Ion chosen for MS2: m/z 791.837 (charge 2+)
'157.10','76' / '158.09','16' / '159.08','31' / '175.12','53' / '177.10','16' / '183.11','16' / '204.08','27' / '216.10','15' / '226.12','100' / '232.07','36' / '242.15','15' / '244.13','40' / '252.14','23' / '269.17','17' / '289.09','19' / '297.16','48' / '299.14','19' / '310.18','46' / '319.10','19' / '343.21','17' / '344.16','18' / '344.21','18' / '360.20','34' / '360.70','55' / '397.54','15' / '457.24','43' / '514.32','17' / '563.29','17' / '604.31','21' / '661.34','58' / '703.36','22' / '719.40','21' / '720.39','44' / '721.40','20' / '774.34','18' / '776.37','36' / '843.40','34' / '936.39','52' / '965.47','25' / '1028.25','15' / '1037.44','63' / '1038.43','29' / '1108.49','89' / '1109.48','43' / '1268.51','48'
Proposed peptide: GVSAC(cam)ATC(cam)DGFFYK
Confidence: 0.99
Modifications: carbamidomethylation on C5 and carbamidomethylation on C8
Elemental formula: C69H99N17O22S2
Theoretical neutral mass: 1581.6592 Da
Protein: Thioredoxin reductase (trxB, Q1LQK6)
Residues the ladder does not order: G1-V2, Y13-K14
Peak identities: b2+ (157.10), internal SA (159.08), internal AC(cam)-CO (204.08), b3-H2O+ (226.12), internal AC(cam) (232.07), b3+ (244.13), b4-H2O+ (297.16), y2+ (310.18), internal SAC(cam) (319.10), y3+ (457.24), y4+ (604.31), y5+ (661.34), y6+ (776.37), y7+ (936.39), y8+ (1037.44), y9+ (1108.49), y10+ (1268.51)

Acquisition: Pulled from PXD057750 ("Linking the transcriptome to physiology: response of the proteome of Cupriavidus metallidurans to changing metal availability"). Biological source: Cupriavidus metallidurans CH34. Experimental condition: medium: Tris-buffered mineral salt medium with sodium gluconate. Proteolytic enzyme: trypsin. Mass spectrometer Orbitrap Exploris 480, fragmentation HCD.